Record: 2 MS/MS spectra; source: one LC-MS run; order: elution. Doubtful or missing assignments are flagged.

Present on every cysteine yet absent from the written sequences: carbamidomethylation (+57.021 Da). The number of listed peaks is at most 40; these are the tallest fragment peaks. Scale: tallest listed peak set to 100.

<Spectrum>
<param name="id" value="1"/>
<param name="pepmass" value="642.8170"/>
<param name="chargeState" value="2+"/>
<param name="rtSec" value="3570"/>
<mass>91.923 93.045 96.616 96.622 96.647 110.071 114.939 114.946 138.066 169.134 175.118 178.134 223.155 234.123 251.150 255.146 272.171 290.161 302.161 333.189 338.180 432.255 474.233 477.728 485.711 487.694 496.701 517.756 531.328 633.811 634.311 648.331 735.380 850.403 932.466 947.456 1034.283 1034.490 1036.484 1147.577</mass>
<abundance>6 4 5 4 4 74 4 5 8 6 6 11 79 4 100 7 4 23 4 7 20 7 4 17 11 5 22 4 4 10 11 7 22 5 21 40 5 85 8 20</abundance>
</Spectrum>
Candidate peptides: no peptide assigned

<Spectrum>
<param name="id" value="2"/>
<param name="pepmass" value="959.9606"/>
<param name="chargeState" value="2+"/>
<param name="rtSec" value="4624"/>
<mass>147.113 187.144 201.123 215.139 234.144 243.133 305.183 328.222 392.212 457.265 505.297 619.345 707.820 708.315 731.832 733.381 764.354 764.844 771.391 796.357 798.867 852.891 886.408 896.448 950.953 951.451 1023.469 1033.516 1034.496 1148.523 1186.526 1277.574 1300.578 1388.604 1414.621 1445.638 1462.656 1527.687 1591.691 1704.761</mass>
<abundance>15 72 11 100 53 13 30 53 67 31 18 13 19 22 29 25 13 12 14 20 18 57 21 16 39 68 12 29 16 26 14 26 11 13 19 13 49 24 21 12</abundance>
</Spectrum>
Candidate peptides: none found

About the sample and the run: Sample source (organism): Homo sapiens. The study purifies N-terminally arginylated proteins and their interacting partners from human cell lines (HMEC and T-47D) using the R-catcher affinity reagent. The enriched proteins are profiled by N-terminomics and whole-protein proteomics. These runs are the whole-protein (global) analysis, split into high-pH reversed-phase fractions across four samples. Sample details: material: cell line lysate, R-catcher-enriched proteins; treatment: R-catcher pull-down (N-terminal arginylation binder); extract: whole-protein tryptic digest, high-pH RPLC fractionated; fraction: high-pH fraction 07. Protein digestion was performed with trypsin. The mass spectrometer used was Q Exactive, with HCD as the fragmentation method.